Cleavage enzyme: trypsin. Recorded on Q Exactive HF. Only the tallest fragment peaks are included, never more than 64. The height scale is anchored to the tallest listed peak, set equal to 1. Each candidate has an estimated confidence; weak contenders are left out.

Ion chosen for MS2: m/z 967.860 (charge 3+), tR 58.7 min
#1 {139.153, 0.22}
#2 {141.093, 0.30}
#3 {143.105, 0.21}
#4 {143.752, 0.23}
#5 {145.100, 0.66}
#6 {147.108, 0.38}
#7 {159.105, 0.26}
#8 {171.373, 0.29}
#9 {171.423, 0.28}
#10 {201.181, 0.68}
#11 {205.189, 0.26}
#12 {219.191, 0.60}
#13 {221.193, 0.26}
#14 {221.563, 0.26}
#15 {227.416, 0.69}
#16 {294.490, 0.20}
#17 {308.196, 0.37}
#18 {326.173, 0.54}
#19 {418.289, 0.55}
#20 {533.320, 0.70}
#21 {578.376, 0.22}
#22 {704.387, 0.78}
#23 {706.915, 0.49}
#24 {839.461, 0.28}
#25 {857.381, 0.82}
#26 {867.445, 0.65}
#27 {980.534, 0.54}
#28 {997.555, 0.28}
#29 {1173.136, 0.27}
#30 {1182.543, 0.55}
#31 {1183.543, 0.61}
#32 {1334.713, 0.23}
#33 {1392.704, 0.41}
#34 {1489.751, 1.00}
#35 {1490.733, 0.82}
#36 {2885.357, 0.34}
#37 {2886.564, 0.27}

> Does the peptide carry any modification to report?
The answer is yes: an iTRAQ 8-plex tag on the N-terminus, an iTRAQ 8-plex tag on K7 and carbamidomethylation on C17.

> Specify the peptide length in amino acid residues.
It contains 19 residues.

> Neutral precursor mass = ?
2900.558 Da, found by subtracting 1.00728 from the m/z and multiplying the difference by 3.

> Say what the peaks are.
857.381 is y6, 1182.543 is y9 +PLD, 1392.704 is y11 +PI, 1489.751 is y12 +P, 418.289 is b1 +[iTRAQ8plex]-L, 533.320 is b2 +D, 704.387 is b4 +GN, 867.445 is b5 +Y, 980.534 is b6 +L, 706.915 is b7++ +K[iTRAQ8plex], 308.196 is int PPI, 326.173 is int PLD, 1183.543 is y9 13C

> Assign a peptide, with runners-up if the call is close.
[iTRAQ8plex]-LDGNYLK[iTRAQ8plex]PPIPLDLMMC[Carbamidomethyl]FR
Confidence: 99%